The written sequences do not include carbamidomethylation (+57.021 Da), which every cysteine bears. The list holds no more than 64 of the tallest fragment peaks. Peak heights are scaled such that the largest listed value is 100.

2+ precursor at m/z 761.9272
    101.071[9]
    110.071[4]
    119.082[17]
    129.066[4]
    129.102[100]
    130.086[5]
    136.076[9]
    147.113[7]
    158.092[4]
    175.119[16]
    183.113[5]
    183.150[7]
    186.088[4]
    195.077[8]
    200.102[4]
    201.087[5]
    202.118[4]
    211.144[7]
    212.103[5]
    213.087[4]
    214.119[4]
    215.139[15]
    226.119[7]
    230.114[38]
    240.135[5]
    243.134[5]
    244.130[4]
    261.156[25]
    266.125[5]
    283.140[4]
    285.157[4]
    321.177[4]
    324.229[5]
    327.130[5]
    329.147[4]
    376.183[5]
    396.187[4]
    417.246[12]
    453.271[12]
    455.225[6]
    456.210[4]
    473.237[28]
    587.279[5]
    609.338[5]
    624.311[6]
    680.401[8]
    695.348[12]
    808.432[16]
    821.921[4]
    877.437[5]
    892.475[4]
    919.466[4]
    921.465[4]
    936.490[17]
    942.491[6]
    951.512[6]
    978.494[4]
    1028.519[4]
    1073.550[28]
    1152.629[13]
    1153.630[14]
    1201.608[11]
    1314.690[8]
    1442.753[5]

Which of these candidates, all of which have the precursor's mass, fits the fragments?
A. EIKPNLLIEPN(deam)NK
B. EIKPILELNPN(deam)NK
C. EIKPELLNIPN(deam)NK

B, that is, EIKPILELNPN(deam)NK.

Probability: 0.95
Runners-up: EIKPILELNPNN(deam)K: 0.05
Ion assignments (top candidate):
129.10 → y1-H2O
130.09 → y1-NH3
147.11 → y1
215.14 → a2
243.13 → b2
244.13 → y2-NH3
261.16 → y2
376.18 → y3
455.23 → y4-H2O
456.21 → y4-NH3
473.24 → y4
587.28 → y5
942.49 → y8
1152.63 → y10
1153.63 → y10 13C